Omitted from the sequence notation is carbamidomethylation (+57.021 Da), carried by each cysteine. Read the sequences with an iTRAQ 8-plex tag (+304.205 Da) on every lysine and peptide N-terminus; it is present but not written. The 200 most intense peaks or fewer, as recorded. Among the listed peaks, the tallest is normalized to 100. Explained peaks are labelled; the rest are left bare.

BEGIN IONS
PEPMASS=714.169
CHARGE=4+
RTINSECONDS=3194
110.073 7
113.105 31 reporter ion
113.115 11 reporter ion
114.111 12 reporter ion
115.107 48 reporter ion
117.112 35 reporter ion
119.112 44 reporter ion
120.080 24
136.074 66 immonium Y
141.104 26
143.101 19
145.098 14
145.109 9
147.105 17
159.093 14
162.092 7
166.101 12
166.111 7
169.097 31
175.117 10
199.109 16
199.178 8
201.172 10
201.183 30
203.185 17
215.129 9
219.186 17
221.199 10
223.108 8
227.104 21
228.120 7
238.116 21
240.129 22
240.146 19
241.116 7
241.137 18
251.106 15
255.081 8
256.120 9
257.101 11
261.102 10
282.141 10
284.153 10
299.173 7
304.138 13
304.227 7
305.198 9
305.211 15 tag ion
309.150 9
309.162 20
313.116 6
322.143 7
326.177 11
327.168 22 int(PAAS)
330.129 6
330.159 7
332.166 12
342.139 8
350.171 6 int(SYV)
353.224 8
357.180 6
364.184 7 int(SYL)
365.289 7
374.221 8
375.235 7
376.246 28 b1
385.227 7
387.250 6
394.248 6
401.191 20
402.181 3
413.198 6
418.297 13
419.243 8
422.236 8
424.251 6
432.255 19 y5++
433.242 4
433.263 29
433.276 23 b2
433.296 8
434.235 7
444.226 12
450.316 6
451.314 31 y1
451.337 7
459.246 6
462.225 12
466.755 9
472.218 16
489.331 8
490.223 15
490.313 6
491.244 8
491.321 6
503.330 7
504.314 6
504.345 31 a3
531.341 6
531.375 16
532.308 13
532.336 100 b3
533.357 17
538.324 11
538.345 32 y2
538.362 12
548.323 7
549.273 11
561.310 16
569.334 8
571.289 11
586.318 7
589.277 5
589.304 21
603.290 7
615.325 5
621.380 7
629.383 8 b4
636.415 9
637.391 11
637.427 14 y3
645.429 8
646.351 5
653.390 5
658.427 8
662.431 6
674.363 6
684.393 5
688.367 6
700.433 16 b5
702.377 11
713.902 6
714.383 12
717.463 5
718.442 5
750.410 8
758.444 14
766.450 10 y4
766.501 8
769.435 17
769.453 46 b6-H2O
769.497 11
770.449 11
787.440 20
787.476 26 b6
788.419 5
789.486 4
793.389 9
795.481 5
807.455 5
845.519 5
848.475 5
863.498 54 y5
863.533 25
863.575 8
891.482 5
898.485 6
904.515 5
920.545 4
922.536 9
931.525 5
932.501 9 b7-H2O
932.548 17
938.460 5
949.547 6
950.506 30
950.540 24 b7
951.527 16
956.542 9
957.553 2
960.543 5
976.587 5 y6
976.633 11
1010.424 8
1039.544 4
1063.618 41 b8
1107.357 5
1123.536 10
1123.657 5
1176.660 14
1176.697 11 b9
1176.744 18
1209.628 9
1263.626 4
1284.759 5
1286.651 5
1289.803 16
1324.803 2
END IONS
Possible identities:
1. AGVPASYLLIPAASYVLPEVSK (99%)
Chemical formula: C120[13C]14H217N29[15N]2O36
Calculated mass: 2852.6513 Da
Cleavages seen: 15 of 21
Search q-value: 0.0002
Taxon: Felis catus
Residues whose order the peaks leave open: I10-V16

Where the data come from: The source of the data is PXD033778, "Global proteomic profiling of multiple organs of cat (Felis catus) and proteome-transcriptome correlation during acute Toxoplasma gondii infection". In terms of species, the sample is from Felis catus. Sample conditions: time: 7 days post-infection. Proteolytic enzyme: trypsin. Acquired on TripleTOF 5600.